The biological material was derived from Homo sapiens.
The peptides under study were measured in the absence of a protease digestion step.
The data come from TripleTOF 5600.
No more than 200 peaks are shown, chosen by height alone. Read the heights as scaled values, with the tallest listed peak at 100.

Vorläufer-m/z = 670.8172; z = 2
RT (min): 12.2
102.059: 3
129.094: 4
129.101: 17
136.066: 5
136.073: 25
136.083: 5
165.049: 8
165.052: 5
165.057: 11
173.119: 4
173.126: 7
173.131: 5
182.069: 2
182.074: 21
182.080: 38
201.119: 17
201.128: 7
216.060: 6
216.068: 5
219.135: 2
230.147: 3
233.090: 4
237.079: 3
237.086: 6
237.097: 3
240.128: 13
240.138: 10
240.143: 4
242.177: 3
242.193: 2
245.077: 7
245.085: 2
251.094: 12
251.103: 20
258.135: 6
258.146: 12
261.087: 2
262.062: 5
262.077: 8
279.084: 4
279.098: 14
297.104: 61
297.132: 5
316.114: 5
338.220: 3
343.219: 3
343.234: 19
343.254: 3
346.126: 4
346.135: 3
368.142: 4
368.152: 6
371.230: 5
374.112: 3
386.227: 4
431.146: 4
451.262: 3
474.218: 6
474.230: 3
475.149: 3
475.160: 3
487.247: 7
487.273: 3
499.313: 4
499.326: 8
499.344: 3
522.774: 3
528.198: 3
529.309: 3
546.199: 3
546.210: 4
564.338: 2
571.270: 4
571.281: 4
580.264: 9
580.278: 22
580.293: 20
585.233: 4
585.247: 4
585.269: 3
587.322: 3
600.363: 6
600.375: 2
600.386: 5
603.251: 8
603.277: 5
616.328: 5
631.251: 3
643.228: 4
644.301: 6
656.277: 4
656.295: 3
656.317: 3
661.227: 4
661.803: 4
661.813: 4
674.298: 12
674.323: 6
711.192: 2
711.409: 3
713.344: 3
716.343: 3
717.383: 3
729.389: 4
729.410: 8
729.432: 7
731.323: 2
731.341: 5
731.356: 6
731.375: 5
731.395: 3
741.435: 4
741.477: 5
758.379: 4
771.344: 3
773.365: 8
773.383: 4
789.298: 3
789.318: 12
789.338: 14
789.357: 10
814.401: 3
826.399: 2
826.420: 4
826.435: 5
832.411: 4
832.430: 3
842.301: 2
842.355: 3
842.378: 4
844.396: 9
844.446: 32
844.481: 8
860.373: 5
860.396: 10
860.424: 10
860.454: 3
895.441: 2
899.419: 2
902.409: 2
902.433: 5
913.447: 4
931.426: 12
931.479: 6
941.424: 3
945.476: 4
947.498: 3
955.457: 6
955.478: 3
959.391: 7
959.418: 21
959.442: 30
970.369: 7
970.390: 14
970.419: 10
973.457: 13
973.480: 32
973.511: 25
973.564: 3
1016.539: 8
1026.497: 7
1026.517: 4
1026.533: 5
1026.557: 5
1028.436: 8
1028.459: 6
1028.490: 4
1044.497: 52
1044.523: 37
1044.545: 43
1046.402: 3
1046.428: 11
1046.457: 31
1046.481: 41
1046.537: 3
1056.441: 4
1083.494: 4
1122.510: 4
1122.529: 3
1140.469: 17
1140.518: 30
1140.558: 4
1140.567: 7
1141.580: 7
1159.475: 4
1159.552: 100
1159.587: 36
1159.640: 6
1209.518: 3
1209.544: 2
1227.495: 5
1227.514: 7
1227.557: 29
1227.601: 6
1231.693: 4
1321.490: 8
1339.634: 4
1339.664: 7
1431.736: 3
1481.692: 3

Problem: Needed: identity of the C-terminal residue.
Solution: Tyrosine, i.e. Y.

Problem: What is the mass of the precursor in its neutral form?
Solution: Using (m/z − 1.00728) × 2, the mass is 1339.620 Da.

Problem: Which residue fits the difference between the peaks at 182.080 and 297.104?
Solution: The gap equals 115.024 and corresponds to aspartate (D), which has a residue mass of 115.027.

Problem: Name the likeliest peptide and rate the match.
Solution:
  ISGLKTEDEADY: 0.99

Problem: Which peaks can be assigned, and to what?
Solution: immonium Y 136.073, a2+ 173.126, y1+ 182.080, b2+ 201.119, a3+ 230.147, b3-H2O+ 240.138, b3+ 258.146, y2-H2O+ 279.098, y2+ 297.104, internal DEA 316.114, a4+ 343.234, internal TED 346.126, y3+ 368.152, b4+ 371.230, internal DEAD 431.146, internal KTED 474.218, b9++ 487.247, b5+ 499.326, b10++ 522.774, b11-H2O++ 571.270, b11++ 580.278, b6+ 600.363, p-H2O++ 661.813, b7-H2O+ 711.409, b7+ 729.410, b8-H2O+ 826.435, y7+ 842.301, b8+ 844.446, b9-H2O+ 955.457, y8+ 970.390, b9+ 973.480, a10+ 1016.539, b10-H2O+ 1026.497, b10+ 1044.523, y9+ 1083.494, y10-H2O+ 1122.510, y10+ 1140.518, b11-H2O+ 1141.580, b11+ 1159.552, y11-H2O+ 1209.518, y11+ 1227.557

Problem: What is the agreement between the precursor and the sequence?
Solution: +4.1 ppm, based on a calculated m/z of 670.8144.

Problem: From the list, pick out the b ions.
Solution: b2, b3, b4, b5, b6, b7, b8, b9, b10 and b11.

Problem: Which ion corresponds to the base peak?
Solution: Peak at m/z 1159.552, assigned b11+: the first 11 residues (ISGLKTEDEAD), charge 1+.

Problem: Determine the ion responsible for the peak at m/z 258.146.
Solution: The identity of the m/z 258.146 peak is b3+: the first 3 residues (ISG), charge 1+.